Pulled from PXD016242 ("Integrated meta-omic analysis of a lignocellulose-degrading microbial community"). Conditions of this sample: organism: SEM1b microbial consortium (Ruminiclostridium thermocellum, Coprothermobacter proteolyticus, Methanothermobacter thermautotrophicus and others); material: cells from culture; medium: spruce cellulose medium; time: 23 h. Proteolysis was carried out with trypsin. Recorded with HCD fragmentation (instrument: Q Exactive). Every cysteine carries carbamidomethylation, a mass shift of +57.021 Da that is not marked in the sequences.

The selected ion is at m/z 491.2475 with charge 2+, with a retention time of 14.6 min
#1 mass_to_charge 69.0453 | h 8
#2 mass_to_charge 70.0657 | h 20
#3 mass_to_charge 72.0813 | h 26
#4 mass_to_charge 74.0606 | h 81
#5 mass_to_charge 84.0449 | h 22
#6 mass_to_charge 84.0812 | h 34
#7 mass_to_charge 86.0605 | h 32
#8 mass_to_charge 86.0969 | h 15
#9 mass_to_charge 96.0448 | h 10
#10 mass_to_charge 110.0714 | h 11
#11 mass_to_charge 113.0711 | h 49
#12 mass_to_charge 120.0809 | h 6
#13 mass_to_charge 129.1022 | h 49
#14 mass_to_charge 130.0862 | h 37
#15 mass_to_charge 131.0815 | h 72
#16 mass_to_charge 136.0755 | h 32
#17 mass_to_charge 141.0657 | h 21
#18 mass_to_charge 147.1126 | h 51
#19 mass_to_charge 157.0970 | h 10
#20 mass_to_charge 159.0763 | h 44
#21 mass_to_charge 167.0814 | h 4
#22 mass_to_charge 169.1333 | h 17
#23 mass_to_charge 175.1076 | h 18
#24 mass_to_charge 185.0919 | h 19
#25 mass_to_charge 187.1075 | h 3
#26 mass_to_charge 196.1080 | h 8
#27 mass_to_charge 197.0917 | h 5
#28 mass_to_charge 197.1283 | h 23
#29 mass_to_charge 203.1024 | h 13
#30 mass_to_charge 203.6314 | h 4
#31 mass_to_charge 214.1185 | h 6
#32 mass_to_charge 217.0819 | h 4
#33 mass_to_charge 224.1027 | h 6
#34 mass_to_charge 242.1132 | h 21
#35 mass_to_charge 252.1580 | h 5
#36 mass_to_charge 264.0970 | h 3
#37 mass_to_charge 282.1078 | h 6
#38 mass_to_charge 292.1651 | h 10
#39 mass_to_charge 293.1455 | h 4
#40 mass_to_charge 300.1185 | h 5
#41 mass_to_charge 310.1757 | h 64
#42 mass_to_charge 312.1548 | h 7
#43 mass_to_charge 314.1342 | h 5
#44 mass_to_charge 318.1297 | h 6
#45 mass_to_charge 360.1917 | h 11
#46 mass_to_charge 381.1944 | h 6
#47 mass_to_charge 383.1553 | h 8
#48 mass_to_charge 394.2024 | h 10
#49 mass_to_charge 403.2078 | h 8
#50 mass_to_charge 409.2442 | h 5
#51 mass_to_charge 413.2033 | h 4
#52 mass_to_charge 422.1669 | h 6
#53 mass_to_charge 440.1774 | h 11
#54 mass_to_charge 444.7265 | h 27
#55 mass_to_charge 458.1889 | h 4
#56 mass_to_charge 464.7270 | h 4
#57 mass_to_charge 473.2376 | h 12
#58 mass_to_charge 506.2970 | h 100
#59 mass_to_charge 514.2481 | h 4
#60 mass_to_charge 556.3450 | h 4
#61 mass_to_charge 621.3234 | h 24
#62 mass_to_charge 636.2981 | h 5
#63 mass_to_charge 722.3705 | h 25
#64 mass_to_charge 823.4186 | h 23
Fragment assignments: 147.11 [y1] | 310.18 [y2] | 409.24 [y3] | 506.30 [y4] | 621.32 [y5] | 722.37 [y6] | 823.42 [y7] | 159.08 [b2] | 129.10 [y1-H2O] | 130.09 [y1-NH3] | 292.17 [y2-H2O] | 293.15 [y2-NH3] | 403.21 [y7-H2O++] | 141.07 [b2-H2O] | 242.11 [b3-H2O] | 458.19 [b5-H2O] | 131.08 [a2] | 169.13 [internal PV-CO] | 175.11 [internal TT-CO] | 185.09 [internal TT-H2O] | 197.13 [internal PV] | 203.10 [internal TT] | 217.08 [internal TD] | 300.12 [internal TTD-H2O] | 312.15 [internal DPV] | 314.13 [internal TDP] | 318.13 [internal TTD] | 360.19 [internal PVY] | 413.20 [internal TDPV] | 70.07 [imm P] | 72.08 [imm V] | 74.06 [imm T] | 84.08 [imm K-NH3] | 136.08 [imm Y]
Call: GTTTDPVYK (confident, 99%)
PTMs: none
Formula: C43H68N10O16
Mass error: -1.0 ppm
Matched intensity: 74%
Bond coverage: 7 of 8